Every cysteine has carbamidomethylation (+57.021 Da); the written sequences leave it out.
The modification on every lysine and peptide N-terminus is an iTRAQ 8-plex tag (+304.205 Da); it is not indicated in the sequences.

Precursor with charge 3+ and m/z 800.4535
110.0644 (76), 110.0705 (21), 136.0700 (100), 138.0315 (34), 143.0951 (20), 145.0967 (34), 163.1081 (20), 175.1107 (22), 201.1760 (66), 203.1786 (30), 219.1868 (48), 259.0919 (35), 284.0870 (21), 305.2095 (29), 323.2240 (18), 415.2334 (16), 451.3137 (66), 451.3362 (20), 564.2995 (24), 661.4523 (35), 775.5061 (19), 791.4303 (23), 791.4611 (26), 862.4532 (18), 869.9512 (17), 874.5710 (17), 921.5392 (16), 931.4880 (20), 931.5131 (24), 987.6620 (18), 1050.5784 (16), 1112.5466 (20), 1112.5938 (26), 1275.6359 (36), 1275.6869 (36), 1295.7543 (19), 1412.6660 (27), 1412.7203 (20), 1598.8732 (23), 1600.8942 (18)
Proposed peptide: GDSLNASYYHIVNPLK
Match probability: 99%
Could also be: none in contention
Modified residues: only the fixed ones
Precursor error: +11.7 ppm
Bonds covered: 10 of 15
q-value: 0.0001
Organism: Arachis hypogaea
Measured neutral mass: 2398.339 Da
Peaks accounted for:
Imm-H	110.07
y1	451.31
b3	564.30
y3	661.45
y4	775.51
b5	791.43
b6	862.45
b13^2	869.95
y5	874.57
b7-18	931.49
y6	987.66
b8	1112.55
b9	1275.64
b10	1412.67

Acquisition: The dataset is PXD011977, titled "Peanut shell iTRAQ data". Sample: Arachis hypogaea. The sample: run type: fraction series; material: shell; extract: high-pH reversed-phase peptide fraction; itraq channels: mixed treatment conditions. Protein digestion was performed with trypsin. Acquisition instrument: TripleTOF 5600.